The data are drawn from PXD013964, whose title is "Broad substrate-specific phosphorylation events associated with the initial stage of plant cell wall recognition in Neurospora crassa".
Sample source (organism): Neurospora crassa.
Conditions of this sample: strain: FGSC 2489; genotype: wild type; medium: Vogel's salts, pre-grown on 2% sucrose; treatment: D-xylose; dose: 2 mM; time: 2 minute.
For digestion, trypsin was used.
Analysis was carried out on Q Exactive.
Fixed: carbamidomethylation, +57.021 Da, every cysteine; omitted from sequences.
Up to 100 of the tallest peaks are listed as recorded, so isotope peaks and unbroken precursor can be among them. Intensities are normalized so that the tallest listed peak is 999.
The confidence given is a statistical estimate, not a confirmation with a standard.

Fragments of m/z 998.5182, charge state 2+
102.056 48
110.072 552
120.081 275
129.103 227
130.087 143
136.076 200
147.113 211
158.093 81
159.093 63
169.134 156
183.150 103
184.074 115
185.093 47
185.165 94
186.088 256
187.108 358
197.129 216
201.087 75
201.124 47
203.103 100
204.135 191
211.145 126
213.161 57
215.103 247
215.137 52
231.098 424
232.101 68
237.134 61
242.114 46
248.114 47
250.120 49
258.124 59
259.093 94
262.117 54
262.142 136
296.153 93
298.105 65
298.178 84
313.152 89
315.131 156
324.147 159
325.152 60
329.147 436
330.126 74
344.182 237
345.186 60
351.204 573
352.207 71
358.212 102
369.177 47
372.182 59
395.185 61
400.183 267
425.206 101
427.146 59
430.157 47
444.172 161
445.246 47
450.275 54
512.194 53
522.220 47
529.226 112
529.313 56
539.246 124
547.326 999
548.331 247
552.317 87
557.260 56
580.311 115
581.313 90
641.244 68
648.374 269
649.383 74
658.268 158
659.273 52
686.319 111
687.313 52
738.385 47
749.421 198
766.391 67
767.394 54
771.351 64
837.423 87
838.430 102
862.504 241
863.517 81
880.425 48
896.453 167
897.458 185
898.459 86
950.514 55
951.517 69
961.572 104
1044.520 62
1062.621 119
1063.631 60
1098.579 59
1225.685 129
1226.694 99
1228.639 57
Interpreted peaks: 147.113 y1, 204.135 y2, 351.204 y3, 450.275 y4, 547.326 y5, 648.374 y6, 749.421 y7, 862.504 y8, 961.572 y9, 1062.621 y10, 1225.685 y11, 215.103 b2, 329.147 b3, 400.183 b4, 529.226 b5, 658.268 b6, 771.351 b7, 129.103 y1-H2O, 130.087 y1-NH3, 512.194 b5-NH3, 641.244 b6-NH3, 187.108 a2, 158.093 int. NA-CO, 169.134 int. PV-CO, 185.093 int. TT-H2O, 185.165 int. VL-CO, 186.088 int. NA, 197.129 int. PV, 201.087 int. AE, 201.124 int. TV, 203.103 int. TT, 213.161 int. VL, 231.098 int. EE-CO, 259.093 int. EE, 298.178 int. TPV, 315.131 int. NAE, 444.172 int. NAEE, 445.246 int. TPVF, 102.056 imm. E, 120.081 imm. F, 136.076 imm. Y, 232.101 int. EE-CO iso1, 352.207 y3 iso1, 548.331 y5 iso1, 649.383 y6 iso1, 659.273 b6 iso1, 1063.631 y10 iso1, 1226.694 y11 iso1
First choice: DVNAEEIYTVLTTPVFGK
Match confidence: high
Could also be: nothing close
Molecular formula: C91H142N20O30
Error: +0.9 ppm
Share of listed intensity explained: 64%
Bond coverage: 16 of 17
From protein: Cytochrome P450 51 (NCU02624, Q7SDI6)
Taxon: Neurospora crassa
Stretches of unproven order: D1-V2